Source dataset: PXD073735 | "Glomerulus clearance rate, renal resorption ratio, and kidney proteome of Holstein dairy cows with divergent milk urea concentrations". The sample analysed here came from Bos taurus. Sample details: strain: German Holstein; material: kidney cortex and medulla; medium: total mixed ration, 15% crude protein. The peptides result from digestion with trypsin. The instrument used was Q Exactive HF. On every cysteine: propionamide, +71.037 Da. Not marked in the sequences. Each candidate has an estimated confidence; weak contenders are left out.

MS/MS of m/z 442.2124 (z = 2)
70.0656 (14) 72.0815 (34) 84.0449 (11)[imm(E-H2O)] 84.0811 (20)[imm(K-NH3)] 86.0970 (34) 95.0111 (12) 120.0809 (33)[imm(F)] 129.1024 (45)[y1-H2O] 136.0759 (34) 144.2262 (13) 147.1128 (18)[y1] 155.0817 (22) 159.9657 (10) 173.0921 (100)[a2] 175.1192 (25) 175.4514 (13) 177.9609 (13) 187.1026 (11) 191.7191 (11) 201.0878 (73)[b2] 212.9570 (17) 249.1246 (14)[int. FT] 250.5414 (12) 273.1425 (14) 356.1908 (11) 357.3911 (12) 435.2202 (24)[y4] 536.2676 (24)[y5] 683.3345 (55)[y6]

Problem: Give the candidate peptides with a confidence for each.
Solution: AEFTSSNK
Confidence in the match: confident, 98%

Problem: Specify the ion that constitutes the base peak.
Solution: That's a2 at m/z 173.0921, in other words the first 2 residues (AE), charge 1+, minus CO.

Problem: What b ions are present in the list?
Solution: b2.